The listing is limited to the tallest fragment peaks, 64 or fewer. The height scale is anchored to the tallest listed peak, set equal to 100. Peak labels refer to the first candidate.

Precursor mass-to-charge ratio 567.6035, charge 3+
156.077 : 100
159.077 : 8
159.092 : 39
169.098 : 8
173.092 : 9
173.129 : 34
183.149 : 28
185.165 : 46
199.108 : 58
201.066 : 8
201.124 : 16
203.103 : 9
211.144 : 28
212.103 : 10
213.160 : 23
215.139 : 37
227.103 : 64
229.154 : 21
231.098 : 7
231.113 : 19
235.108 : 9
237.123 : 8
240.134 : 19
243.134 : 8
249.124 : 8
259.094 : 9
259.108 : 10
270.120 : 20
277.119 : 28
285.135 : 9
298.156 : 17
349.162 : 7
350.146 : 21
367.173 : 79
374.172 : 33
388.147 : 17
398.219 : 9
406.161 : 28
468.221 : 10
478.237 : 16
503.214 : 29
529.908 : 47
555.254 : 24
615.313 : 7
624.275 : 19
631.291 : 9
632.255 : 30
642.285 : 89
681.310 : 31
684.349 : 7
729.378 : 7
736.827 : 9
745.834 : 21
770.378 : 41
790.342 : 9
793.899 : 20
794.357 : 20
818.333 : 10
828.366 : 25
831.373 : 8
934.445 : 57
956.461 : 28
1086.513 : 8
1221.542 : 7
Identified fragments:
y1	156.08
W immonium	159.09
a2	183.15
internal TP	199.11
b2	211.14
internal PN	212.10
internal PE	227.10
internal EE-CO	231.10
internal EF-CO	249.12
internal EE	259.09
internal EF-H2O	259.11
y2	270.12
internal EF	277.12
y3-H2O	349.16
y3-NH3	350.15
y3	367.17
internal PEF	374.17
internal EFE	406.16
y4	468.22
internal PEFE	503.21
y13^3+	529.91
y5	555.25
y6-H2O	624.28
internal PEFEE	632.26
y6	642.29
y11^2+	681.31
y12-H2O^2+	736.83
y12^2+	745.83
y7	770.38
y13^2+	794.36
internal PEFEEW	818.33
y8	956.46
Best candidate: LPEFEEWKSSTPNH
Certainty: almost certain
Next best: none in contention
Mods: none
Chemical formula: C77H109N19O25
Calculated mass: 1699.7842 Da
Intensity explained: 66%
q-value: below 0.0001
Protein: DNA topoisomerase 2-alpha (Top2a, Q01320)
Protein positions: 591-604
Organism: Mus musculus
Measured neutral mass: 1699.789 Da

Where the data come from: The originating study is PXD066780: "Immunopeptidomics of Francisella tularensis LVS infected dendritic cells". Proteolytic digestion was not part of the sample preparation. Analysis was carried out on Q Exactive.